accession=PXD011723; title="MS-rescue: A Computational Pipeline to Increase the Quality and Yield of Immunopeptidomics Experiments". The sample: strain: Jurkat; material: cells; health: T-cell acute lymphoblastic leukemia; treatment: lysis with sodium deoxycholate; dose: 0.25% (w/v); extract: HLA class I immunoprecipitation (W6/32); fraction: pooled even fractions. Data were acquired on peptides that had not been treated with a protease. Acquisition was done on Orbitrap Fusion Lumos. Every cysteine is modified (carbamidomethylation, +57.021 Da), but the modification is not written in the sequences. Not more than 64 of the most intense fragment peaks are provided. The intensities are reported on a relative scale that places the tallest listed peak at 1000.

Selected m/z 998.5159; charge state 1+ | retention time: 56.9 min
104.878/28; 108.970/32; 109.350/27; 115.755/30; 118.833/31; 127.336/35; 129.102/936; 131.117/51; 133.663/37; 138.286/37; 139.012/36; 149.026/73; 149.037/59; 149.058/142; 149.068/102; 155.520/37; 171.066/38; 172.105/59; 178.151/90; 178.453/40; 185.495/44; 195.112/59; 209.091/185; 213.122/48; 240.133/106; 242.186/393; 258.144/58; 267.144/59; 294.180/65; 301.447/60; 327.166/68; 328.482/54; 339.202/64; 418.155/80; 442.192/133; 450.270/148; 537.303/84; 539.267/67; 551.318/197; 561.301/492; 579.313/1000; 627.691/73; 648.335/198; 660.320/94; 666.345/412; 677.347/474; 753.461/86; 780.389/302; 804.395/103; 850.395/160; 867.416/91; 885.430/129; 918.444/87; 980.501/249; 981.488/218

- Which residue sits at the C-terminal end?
  L/I, that is, leucine or isoleucine.

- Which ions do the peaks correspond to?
  677.347 y6, 209.091 b2, 450.270 b4, 579.313 b5, 666.345 b6, 780.389 b7, 867.416 b8, 660.320 y6-NH3, 561.301 b5-H2O, 648.335 b6-H2O, 850.395 b8-NH3, 294.180 a3, 551.318 a5, 980.501 p-H2O, 981.488 p-NH3, 240.133 int(KE-H2O), 242.186 int(IK), 258.144 int(KE), 418.155 int(ESNS)

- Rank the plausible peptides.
  1. [Gln->pyro-Glu]-QPIKESNSL - 99%

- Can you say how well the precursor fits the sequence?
  The deviation from the calculated m/z of 998.5153 is +0.6 ppm.